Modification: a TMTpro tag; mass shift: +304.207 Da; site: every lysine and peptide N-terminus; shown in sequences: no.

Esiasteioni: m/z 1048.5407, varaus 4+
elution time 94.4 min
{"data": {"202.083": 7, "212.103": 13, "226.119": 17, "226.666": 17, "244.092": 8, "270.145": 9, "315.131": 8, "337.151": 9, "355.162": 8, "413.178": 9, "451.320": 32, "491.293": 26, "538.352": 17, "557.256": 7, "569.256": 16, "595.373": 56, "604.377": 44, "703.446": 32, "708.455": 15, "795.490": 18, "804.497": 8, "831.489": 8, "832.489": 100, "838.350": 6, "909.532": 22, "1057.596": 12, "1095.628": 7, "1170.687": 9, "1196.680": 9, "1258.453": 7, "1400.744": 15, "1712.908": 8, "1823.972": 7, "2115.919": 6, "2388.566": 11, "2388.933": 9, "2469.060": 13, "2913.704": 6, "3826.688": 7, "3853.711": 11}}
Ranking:
  WLVEPQIDDPNSNLEEAINEAEAITSVNSLGSK: 0.99
Formula: C170[13C]14H294N42[15N]4O64
Monoisotopic mass: 4190.1516 Da
Precursor mass error: -4.3 ppm
Share of listed intensity explained: 81%
Backbone bonds with an ion: 16 of 32
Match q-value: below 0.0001
Protein's organism: Homo sapiens
Stretches of unproven order: P5-Q6, P10-I18, N19-I24, S26-V27
Peak assignments:
m/z 202.08: int. NS
m/z 212.10: int. PN
m/z 226.12: int. PQ
m/z 244.09: int. NE
m/z 315.13: int. NEA
m/z 337.15: int. EPQ-H2O
m/z 355.16: int. EPQ
m/z 413.18: int. PNSN
m/z 451.32: y1
m/z 491.29: b1
m/z 538.35: y2
m/z 569.26: int. PQIDD
m/z 595.37: y3
m/z 604.38: b2
m/z 703.45: b3
m/z 708.46: y4
m/z 795.49: y5
m/z 804.50: a4
m/z 832.49: b4
m/z 909.53: y6
m/z 1057.60: b6
m/z 1095.63: y8
m/z 1170.69: b7
m/z 1196.68: y9
m/z 1400.74: b9
m/z 1823.97: y15

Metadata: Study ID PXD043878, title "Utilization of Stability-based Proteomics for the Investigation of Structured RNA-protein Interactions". The biological source of the sample is Homo sapiens. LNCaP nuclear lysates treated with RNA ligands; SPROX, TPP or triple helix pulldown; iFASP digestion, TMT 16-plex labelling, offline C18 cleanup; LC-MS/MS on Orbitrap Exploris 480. Peptides were generated by digestion with trypsin. For these measurements the instrument was Orbitrap Exploris 480 and fragmentation was done by HCD.